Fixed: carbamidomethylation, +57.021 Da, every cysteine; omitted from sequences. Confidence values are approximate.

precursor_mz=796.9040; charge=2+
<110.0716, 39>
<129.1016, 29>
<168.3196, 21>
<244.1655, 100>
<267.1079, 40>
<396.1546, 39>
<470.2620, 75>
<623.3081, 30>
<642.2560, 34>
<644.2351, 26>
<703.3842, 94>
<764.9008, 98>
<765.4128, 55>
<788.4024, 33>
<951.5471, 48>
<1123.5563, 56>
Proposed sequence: HEEVM(+15.99)PLTAVPEPK, 0.90
PTMs: oxidation on M5; Formula: C70H113N17O23S; Intensity explained: 72%; Observed mass: 1591.793 Da; Order taken from the database: H1-E2, V4-M5, P6-V10, P11-E12, P13-K14
Peak labels: 244.1655 y2+; 764.9008 p-CH4SO++; 470.2620 y4+; 1123.5563 b10+; 951.5471 y9+; 267.1079 b2+; 110.0716 Imm-H; 396.1546 b3+; 642.2560 b5+; 788.4024 p-NH3++; 129.1016 y1-H2O+

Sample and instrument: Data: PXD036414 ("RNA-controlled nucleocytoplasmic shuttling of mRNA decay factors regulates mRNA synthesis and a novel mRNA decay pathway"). The sample material stems from Saccharomyces cerevisiae. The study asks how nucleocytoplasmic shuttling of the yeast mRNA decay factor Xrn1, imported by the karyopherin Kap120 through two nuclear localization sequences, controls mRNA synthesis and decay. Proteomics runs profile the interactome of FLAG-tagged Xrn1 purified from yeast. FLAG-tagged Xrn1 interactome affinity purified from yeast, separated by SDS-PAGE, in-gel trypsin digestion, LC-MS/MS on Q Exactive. Digested with trypsin. Fragmentation: HCD; instrument: Q Exactive.